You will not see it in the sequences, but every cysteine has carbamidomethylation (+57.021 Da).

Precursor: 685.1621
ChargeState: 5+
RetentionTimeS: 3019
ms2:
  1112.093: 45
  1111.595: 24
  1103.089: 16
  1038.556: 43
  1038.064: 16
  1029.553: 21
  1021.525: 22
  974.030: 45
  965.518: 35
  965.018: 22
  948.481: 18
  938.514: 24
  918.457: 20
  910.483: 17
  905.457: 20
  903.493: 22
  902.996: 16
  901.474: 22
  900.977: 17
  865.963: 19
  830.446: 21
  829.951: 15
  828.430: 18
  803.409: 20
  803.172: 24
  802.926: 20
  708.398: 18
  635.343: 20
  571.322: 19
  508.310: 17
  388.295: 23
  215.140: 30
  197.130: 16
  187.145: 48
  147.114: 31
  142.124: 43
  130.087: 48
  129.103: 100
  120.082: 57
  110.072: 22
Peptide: ITTTKQQDHFFQAAFLEERDAWVRDIKK (confidence 90%)
Mods: none | Calculated monoisotopic mass: 3420.7579 Da | Mass error: +4.7 ppm | Protein match: Pleckstrin (PLEK, P08567) | Protein positions: 71-98 | Precursor neutral mass: 3420.774 Da | Residues whose order the peaks leave open: I1-T2, T3-F10, F15-E17, E18-D20, A21-D25, I26-K27
Peaks accounted for: 129.10 [y1-H2O], 120.08 [imm F], 130.09 [y1-NH3], 187.15 [a2], 1112.09 [y18^2+ isotope], 974.03 [y16^2+], 965.52 [y16-NH3^2+], 147.11 [y1], 215.14 [b2], 938.51 [y15^2+], 1111.60 [y18^2+], 388.30 [y3], 110.07 [imm H], 903.49 [y14^2+ isotope], 1029.55 [y17-NH3^2+], 708.40 [y11^2+], 508.31 [y8^2+], 903.00 [y14^2+], 1103.09 [y18-NH3^2+], 1038.06 [y17^2+], 197.13 [b2-H2O]

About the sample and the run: Origin (species): Homo sapiens. Proteolysis: trypsin. Fragmentation was done with HCD.